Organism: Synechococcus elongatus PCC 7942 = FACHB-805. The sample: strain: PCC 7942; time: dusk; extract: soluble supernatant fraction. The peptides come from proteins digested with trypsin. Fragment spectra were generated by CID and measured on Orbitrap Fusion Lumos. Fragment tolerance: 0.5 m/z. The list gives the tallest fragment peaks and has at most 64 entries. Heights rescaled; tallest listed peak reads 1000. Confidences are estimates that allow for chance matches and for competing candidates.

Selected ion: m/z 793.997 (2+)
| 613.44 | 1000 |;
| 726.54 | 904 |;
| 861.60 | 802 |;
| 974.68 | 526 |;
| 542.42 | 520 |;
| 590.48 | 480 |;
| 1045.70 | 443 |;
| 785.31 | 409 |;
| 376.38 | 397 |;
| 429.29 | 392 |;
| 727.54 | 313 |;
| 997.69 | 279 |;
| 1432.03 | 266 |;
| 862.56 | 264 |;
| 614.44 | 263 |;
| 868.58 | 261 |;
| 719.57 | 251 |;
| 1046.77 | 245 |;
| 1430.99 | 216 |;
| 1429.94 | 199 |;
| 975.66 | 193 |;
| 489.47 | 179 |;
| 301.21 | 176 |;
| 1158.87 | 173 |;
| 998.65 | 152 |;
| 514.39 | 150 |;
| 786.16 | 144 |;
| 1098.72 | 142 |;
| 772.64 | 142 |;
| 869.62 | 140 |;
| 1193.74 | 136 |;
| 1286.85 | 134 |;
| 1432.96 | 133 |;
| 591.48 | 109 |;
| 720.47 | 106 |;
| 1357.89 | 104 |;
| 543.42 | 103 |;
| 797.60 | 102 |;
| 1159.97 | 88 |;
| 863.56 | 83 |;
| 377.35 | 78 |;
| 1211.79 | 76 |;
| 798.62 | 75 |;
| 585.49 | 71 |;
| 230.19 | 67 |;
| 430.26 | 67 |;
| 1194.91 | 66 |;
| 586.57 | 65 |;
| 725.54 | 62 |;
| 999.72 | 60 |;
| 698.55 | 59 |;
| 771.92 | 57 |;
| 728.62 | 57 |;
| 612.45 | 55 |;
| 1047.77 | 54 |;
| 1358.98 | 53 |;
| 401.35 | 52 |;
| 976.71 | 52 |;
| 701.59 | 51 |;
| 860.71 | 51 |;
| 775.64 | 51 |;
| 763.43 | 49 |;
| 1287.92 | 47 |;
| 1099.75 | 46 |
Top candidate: [TMT6plex]-AQLAIAAETLK[TMT6plex] (very strong, 99%)
Molecular formula: C66[13C]8H129N15[15N]2O20 | Species: Synechococcus elongatus | Precursor neutral mass: 1585.979 Da | Order taken from the database: none
Ions assigned: 301.21 b1; 376.38 y1; 377.35 y1 M+1; 401.35 a2; 429.29 b2; 430.26 b2 M+1; 489.47 y2; 514.39 a3; 542.42 b3; 543.42 b3 M+1; 585.49 a4; 590.48 y3; 591.48 y3 M+1; 613.44 b4; 614.44 b4 M+1; 698.55 a5; 701.59 y4-H2O; 719.57 y4; 720.47 y4 M+1; 726.54 b5; 727.54 b5 M+1; 772.64 y5-H2O; 785.31 p-H2O²⁺; 797.60 b6; 861.60 y6; 862.56 y6 M+1; 868.58 b7; 869.62 b7 M+1; 974.68 y7; 975.66 y7 M+1; 997.69 b8; 998.65 b8 M+1; 1045.70 y8; 1046.77 y8 M+1; 1098.72 b9; 1099.75 b9 M+1; 1158.87 y9; 1159.97 y9 M+1; 1193.74 b10-H2O; 1211.79 b10; 1286.85 y10; 1287.92 y10 M+1